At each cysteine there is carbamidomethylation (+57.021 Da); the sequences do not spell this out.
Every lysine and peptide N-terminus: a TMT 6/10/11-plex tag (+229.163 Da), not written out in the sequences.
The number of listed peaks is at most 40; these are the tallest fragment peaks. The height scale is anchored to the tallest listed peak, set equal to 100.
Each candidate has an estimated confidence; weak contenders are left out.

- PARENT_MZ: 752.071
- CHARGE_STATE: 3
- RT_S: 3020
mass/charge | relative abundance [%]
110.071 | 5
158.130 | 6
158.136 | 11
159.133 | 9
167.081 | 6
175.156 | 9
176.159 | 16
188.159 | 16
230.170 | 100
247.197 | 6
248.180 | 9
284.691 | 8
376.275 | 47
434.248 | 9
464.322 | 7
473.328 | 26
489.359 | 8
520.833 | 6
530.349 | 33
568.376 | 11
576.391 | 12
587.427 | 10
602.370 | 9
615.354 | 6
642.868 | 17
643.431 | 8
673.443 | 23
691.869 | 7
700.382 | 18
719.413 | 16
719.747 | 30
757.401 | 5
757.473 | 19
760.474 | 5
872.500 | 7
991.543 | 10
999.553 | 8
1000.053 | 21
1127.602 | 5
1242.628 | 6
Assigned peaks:
376.28 y1 +K
473.33 y2 +P
530.35 y3 +G
643.43 y4 +L
757.47 y5 +N
872.50 y6 +D
587.43 b1 +K
520.83 b5-H3PO4^2
642.87 b7-H3PO4^2
700.38 b8-H3PO4^2
757.40 b9-H3PO4^2
719.41 precursor-H3PO4^3
1127.60 precursor^2
230.17 cleaved tag
719.75 precursor-H3PO4^3 isotope
Proposed sequence: KLS[Phospho]RDEDDNLGPK
Match confidence: 0.99
Not ruled out: none in contention
Elemental formula: C85[13C]12H164N22[15N]3O33P
Theoretical neutral mass: 2253.1975 Da
Backbone bonds with an ion: 7 of 12
From protein: Fibroblast growth factor receptor substrate 2 (FRS2, Q8WU20)
Protein positions: 363-375
Organism: Homo sapiens
Observed mass: 2253.191 Da

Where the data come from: In terms of species, the sample is from Homo sapiens. The sample: strain: KKU-100; material: biliary tract cancer cells; extract: IMAC phosphopeptide enrichment. Proteins were digested with trypsin. Mass spectrometer used: Q Exactive.